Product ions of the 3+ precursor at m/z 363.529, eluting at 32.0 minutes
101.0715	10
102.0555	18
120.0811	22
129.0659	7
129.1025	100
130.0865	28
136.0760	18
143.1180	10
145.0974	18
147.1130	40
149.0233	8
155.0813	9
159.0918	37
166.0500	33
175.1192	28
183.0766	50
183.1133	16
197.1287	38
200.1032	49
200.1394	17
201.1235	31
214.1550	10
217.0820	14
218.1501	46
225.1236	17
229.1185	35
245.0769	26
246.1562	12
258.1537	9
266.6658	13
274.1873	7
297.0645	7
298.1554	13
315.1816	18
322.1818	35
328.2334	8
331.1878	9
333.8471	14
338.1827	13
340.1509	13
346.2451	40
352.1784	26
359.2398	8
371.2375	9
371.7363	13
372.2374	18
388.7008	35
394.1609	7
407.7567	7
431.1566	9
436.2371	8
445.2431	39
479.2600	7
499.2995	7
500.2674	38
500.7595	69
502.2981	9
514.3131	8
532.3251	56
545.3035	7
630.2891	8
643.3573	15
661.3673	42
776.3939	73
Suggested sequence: AQLDEWKAK - very high, 99%
PTMs: none; Theoretical neutral mass: 1087.5662 Da; Share of listed intensity explained: 70%; Measured neutral mass: 1087.565 Da
Marked peaks: 147.1130 [y1], 218.1501 [y2], 346.2451 [y3], 532.3251 [y4], 266.6658 [y4^2+], 661.3673 [y5], 331.1878 [y5^2+], 776.3939 [y6], 388.7008 [y6^2+], 445.2431 [y7^2+], 200.1032 [b2], 129.1025 [y1-H2O], 130.0865 [y1-NH3], 200.1394 [y2-H2O], 201.1235 [y2-NH3], 328.2334 [y3-H2O], 514.3131 [y4-H2O], 258.1537 [y4-NH3^2+], 643.3573 [y5-H2O], 322.1818 [y5-H2O^2+], 436.2371 [y7-H2O^2+], 500.2674 [y8-H2O^2+], 500.7595 [y8-NH3^2+], 183.0766 [b2-NH3], 217.0820 [internal DE-CO], 229.1185 [internal LD], 245.0769 [internal DE], 315.1816 [internal WK], 431.1566 [internal DEW], 101.0715 [Imm-Q], 102.0555 [Imm-E], 159.0918 [Imm-W]

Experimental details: Material from Homo sapiens was analysed. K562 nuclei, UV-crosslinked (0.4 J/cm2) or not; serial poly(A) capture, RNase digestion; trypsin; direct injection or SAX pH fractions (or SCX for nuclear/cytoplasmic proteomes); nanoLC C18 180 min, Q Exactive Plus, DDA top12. The sample: strain: K562; material: nuclear fraction; extract: total protein; method: nanoLC-MS/MS Q Exactive Plus, data-dependent. The proteins underwent trypsin digestion. Frag. method: HCD.